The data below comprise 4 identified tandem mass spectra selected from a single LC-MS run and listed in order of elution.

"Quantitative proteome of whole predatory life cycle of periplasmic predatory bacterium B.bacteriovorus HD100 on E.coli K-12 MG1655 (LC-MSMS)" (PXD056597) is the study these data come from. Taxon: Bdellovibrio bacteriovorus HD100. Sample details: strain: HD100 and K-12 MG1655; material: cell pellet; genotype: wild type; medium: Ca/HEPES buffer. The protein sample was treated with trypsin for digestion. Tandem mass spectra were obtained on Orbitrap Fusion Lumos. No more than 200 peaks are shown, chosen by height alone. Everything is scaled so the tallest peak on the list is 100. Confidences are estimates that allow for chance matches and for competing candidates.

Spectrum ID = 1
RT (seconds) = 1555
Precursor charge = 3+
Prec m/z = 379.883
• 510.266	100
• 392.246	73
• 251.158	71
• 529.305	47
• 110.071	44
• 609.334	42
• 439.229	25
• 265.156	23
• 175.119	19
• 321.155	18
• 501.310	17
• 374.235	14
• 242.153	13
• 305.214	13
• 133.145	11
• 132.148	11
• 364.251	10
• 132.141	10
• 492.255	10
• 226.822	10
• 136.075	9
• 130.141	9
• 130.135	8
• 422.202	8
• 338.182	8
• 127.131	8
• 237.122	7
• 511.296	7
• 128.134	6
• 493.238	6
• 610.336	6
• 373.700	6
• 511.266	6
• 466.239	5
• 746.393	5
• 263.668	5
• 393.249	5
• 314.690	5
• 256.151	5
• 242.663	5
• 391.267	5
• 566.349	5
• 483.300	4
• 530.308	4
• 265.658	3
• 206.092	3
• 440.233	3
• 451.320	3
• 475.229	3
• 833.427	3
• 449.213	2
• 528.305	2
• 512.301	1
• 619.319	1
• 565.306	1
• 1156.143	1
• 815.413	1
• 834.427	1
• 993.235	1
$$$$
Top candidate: (tmtpro)-SHVATYR 0.99
Protein: Alanine racemase (alr, Q6MIN0)
Marked peaks:
510.266: y4+
392.246: b1+
529.305: b2+
110.071: imm H
609.334: y5+
439.229: y3+
265.156: b2++
175.119: y1+
321.155: y2-NH3+
501.310: a2+
305.214: cleaved tag
133.145: tag reporter
132.148: tag reporter
364.251: a1+
132.141: tag reporter
492.255: y4-H2O+
136.075: imm Y
130.141: tag reporter
130.135: tag reporter
422.202: y3-NH3+
338.182: y2+
127.131: tag reporter
511.296: b2-H2O+
128.134: tag reporter
493.238: y4-NH3+
610.336: y5+ 13C
373.700: y6++
511.266: y4+ 13C
746.393: y6+
393.249: b1+ 13C
314.690: b3++
256.151: b2-H2O++
530.308: b2+ 13C
265.658: b2++ 13C
440.233: y3+ 13C
512.301: b2-H2O+ 13C

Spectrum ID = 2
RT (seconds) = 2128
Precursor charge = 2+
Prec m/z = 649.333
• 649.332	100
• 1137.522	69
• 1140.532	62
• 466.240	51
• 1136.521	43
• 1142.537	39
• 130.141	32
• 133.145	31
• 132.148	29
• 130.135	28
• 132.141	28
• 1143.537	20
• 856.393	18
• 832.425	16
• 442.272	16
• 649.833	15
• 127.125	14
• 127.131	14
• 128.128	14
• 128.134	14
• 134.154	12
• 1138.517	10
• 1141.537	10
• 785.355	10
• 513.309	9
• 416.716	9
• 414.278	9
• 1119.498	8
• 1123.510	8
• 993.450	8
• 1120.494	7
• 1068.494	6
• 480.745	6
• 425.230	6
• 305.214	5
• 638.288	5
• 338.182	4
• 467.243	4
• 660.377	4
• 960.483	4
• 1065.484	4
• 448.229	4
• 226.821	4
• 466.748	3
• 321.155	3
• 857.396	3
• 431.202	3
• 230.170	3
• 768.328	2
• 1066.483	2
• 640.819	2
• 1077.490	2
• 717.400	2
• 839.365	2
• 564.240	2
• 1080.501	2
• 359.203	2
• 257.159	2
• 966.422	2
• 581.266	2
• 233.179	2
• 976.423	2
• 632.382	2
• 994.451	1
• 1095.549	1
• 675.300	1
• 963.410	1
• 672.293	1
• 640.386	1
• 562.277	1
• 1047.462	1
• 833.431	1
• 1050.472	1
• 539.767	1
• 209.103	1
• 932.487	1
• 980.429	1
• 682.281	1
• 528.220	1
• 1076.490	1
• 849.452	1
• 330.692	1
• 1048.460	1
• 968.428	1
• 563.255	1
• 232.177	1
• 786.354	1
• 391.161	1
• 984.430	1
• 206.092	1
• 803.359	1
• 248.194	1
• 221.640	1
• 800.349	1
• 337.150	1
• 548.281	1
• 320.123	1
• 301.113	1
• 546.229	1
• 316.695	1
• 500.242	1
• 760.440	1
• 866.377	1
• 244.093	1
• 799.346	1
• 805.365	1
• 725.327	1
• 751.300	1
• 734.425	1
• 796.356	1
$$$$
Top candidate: (tmtpro)-HAFGDQYR 0.99
Protein: Isocitrate dehydrogenase [NADP] (icdA, Q6MH39)
Marked peaks:
649.332: precursor++
466.240: y3+
130.141: tag reporter
133.145: tag reporter
132.148: tag reporter
130.135: tag reporter
132.141: tag reporter
856.393: y7+
832.425: b5+
442.272: b1+
649.833: precursor++ 13C
127.125: tag reporter
127.131: tag reporter
128.128: tag reporter
128.134: tag reporter
134.154: tag reporter
785.355: y6+
513.309: b2+
416.716: b5++
414.278: a1+
480.745: b6++
305.214: cleaved tag
638.288: y5+
338.182: y2+
467.243: y3+ 13C
660.377: b3+
960.483: b6+
448.229: y3-H2O+
321.155: y2-NH3+
857.396: y7+ 13C
768.328: y6-NH3+
640.819: precursor-NH3++
717.400: b4+
839.365: y7-NH3+
564.240: y4-NH3+
359.203: b4++
581.266: y4+
632.382: a3+
562.277: b7++
833.431: b5+ 13C
932.487: a6+
563.255: y4-H2O+
786.354: y6+ 13C
391.161: int. AFGD
320.123: int. FGD
301.113: int. GDQ

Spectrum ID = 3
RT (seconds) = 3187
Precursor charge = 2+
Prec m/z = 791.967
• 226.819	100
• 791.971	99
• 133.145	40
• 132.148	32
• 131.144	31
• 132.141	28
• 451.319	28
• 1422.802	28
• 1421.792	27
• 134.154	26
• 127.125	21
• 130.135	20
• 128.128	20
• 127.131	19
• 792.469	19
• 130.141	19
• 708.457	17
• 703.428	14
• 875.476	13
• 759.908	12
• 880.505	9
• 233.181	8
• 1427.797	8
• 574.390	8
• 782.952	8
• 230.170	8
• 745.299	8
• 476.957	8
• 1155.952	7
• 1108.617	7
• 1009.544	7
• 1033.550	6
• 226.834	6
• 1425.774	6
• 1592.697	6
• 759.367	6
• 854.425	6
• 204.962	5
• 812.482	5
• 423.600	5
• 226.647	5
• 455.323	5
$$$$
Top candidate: (tmtpro)-GIVEGDGTVK(tmtpro) 0.99
Protein: Putative periplasmic protein TonB (Bd0396, Q6MQR4)
Marked peaks:
791.971: precursor++
133.145: tag reporter
132.148: tag reporter
131.144: tag reporter
132.141: tag reporter
451.319: y1+
134.154: tag reporter
127.125: tag reporter
130.135: tag reporter
128.128: tag reporter
127.131: tag reporter
792.469: precursor++ 13C
130.141: tag reporter
708.457: y4+
703.428: b4+
875.476: b6+
880.505: y6+
574.390: b3+
782.952: precursor-H2O++
1108.617: y8+
1009.544: y7+
1033.550: b8+

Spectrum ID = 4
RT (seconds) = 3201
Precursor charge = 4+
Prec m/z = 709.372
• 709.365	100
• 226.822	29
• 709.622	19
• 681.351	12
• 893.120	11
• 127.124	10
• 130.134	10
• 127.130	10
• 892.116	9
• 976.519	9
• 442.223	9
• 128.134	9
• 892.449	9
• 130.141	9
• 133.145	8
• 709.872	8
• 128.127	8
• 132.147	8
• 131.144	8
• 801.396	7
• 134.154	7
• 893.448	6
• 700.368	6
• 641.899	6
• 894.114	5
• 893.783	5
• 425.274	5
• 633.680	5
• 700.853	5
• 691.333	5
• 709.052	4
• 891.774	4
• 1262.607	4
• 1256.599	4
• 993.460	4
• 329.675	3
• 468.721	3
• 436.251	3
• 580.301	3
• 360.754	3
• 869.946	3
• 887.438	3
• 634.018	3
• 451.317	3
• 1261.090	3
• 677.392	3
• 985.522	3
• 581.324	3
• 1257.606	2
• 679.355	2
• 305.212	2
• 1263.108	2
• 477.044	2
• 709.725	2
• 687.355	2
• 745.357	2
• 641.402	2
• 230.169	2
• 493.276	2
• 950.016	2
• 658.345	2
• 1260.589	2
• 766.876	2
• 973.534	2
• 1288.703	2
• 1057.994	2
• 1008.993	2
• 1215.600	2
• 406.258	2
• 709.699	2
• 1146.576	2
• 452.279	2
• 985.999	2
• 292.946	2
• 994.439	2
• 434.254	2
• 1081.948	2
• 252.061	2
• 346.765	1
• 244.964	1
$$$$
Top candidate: (tmtpro)-THDYDLYYRPNQDELRK(tmtpro) 0.90
Protein: Methyltransferase-related protein (Bd1311, Q6MNE7)
Marked peaks:
709.365: precursor++++
709.622: precursor++++ 13C
127.124: tag reporter
130.134: tag reporter
127.130: tag reporter
128.134: tag reporter
130.141: tag reporter
133.145: tag reporter
709.872: precursor++++ 13C2
128.127: tag reporter
132.147: tag reporter
131.144: tag reporter
134.154: tag reporter
425.274: y4++
633.680: y12+++
993.460: b13++
329.675: b3++
468.721: b5++
360.754: y3++
634.018: y12+++ 13C
451.317: y1+
305.212: cleaved tag
950.016: y12++
658.345: b3+
406.258: b1+
1146.576: y15++